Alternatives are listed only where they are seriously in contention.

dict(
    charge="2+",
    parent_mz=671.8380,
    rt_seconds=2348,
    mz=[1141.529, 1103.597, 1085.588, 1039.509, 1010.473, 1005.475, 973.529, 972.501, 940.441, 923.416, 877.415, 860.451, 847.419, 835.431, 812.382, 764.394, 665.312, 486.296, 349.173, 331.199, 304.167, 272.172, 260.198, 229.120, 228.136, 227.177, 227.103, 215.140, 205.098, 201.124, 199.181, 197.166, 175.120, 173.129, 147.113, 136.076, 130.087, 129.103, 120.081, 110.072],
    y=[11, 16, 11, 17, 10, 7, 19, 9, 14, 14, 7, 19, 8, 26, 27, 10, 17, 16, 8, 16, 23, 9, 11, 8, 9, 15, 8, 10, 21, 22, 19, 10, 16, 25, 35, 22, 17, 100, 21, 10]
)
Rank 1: FGVVQFSGTASDK, probability 99%
Modifications: none
Chemical formula: C60H91N15O20
Theoretical neutral mass: 1341.6565 Da
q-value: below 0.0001
Residues the ladder does not order: F1-G2, S7-A10, S11-D12
Fragment assignments: 147.113: y1, 349.173: y3, 665.312: y7, 812.382: y8, 940.441: y9, 1039.509: y10, 205.098: b2, 304.167: b3, 129.103: y1-18, 130.087: y1-17, 923.416: y9-17, 120.081: imm. F

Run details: The proteins underwent trypsin digestion. Fragmentation was done with HCD.